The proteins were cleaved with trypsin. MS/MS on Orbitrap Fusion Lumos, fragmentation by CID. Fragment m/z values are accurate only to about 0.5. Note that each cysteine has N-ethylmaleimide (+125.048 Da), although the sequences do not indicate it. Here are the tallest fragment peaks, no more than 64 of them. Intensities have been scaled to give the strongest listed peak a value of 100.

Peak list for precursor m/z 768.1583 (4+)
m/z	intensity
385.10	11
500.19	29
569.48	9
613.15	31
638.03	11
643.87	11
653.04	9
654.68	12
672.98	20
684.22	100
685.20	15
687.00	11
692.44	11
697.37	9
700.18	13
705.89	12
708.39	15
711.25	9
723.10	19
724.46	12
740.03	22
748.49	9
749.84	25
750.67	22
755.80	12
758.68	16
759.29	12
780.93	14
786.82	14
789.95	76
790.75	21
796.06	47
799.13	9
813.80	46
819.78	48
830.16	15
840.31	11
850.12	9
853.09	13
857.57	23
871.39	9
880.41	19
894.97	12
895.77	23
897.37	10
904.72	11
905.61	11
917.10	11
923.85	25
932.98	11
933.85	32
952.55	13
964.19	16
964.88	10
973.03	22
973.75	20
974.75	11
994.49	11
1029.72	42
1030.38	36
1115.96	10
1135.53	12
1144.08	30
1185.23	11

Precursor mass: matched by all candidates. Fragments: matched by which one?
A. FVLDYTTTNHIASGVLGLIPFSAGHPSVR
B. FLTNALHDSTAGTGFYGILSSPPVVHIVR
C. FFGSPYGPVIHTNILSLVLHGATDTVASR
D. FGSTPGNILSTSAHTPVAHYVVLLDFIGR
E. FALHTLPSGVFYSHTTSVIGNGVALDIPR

Best fit: E
Compare the matched b and y ions: 9 for A, 9 for B, 8 for C, 4 for D and 22 for E.

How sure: 99%
Peak labels:
y3	385.10
y4	500.19
y5	613.15
y6	684.22
y8	840.31
b15++	830.16
b16++	880.41
b17++	923.85
b18++	973.75
b19++	1029.72
b22++	1144.08
b23+++	796.06
b24+++	819.78
y6 13C	685.20